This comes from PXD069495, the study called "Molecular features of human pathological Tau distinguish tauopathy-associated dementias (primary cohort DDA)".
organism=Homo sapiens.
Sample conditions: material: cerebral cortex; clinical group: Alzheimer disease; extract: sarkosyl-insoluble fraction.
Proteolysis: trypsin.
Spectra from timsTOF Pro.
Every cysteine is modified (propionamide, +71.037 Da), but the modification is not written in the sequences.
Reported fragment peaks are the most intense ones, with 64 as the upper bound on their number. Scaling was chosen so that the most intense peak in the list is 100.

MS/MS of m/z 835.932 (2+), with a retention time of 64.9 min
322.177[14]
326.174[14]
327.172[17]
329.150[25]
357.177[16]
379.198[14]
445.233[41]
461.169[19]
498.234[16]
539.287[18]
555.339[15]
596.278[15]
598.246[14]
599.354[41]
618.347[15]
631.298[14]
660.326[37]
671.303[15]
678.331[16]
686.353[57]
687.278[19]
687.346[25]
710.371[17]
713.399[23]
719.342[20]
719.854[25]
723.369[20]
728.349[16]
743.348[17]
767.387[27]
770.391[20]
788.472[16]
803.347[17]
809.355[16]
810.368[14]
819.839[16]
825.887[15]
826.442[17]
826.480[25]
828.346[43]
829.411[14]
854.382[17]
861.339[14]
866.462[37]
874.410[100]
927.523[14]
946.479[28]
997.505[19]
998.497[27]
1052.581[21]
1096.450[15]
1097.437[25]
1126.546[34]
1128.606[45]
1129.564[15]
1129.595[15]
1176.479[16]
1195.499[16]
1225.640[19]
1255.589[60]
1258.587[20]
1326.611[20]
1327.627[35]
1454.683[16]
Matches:
* LNEWSSQINPDLVR: 0.80
* something unlisted: 0.20
Fragment ions: 1128.606: y10 | 599.354: y5 | 826.480: y7 | 713.399: y6 | 770.391: y13-H2O(2+) | 357.177: b3